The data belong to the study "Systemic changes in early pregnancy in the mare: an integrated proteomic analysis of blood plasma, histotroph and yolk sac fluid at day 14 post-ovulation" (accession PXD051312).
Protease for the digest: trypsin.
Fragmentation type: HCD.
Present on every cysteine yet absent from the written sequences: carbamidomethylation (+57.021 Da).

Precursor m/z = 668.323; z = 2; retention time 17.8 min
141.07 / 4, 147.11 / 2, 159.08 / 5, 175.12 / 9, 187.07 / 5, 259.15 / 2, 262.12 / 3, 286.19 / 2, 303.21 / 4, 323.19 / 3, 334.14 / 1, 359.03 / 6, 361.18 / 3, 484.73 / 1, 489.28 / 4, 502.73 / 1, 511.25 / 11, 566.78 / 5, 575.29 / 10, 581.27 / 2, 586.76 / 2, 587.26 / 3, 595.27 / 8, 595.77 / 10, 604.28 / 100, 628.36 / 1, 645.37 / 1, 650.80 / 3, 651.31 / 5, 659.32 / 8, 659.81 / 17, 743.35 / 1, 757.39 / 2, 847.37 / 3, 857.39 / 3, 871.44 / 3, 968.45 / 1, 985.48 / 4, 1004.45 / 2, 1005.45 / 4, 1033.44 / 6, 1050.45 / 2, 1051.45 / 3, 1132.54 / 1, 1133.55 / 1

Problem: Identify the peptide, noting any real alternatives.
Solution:
- GEFNNERGERK: confident

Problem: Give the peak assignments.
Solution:
147.11	y1
159.08	a2
187.07	b2
286.19	y2-NH3
303.21	y2
323.19	y5++
334.14	b3
489.28	y4
566.78	y9-NH3++
575.29	y9++
586.76	b10-NH3++
587.26	b10-NH3++ isotope
595.27	b10++
595.77	b10++ isotope
628.36	y5-NH3
645.37	y5
659.32	precursor-H2O++
659.81	precursor-NH3++
757.39	y6-NH3
847.37	b7
871.44	y7-NH3
985.48	y8-NH3
1033.44	b9
1132.54	y9-NH3

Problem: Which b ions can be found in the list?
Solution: b2, b3, b7, b9 and b10.

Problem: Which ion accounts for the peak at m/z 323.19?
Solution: It is y5++ at m/z 323.19: the last 5 residues (RGERK), charge 2+.

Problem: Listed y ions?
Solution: y1, y2, y4, y5 and y9.